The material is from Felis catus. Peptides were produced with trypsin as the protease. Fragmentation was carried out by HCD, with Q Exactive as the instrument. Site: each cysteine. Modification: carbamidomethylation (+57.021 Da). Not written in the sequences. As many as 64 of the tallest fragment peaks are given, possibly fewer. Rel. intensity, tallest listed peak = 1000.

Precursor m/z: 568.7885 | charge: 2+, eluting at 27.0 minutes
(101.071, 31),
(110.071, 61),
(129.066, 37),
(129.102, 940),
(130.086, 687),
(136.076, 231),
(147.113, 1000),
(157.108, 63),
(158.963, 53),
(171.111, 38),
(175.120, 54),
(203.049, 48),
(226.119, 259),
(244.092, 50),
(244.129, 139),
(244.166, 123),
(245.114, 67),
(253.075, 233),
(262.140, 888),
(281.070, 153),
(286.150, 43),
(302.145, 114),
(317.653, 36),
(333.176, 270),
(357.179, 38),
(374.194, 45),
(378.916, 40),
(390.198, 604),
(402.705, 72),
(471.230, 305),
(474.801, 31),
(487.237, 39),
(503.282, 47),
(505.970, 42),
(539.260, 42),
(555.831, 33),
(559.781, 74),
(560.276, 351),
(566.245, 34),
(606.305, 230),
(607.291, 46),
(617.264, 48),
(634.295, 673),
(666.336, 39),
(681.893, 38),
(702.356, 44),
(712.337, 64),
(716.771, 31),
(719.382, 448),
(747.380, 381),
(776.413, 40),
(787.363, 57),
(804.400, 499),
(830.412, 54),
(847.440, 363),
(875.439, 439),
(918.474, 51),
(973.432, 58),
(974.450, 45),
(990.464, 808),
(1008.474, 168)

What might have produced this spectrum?
REANYIGADK
Confidence: near certain

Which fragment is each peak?
internal GA-CO 101.071
internal GA 129.066
y_1-H2O 129.102
y_1-NH3 130.086
imm Y 136.076
y_1 147.113
internal IG 171.111
internal GAD 244.092
y_2-H2O 244.129
y_2-NH3 245.114
y_2 262.140
b_2 286.150
b_5^2 317.653
y_3 333.176
internal IGAD 357.179
b_6^2 374.194
y_4 390.198
b_7^2 402.705
b_4 471.230
y_5 503.282
p-H2O^2 559.781
p-NH3^2 560.276
b_5-NH3 617.264
b_5 634.295
a_6 719.382
b_6 747.380
b_7 804.400
a_8 847.440
b_8 875.439
b_9-NH3 973.432
b_9 990.464

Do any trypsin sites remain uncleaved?
No cut occurred after R1, so the count is 1.

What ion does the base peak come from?
Identity of m/z 147.113: y_1 - the last residue (K), charge 1+.

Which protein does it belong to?
Serum amyloid A protein (SAA1, P19707), residues 42 to 51 (other genes whose proteins hold it: 2).

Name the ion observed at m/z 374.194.
For m/z 374.194, the assignment is b_6^2: the first 6 residues (REANYI), charge 2+.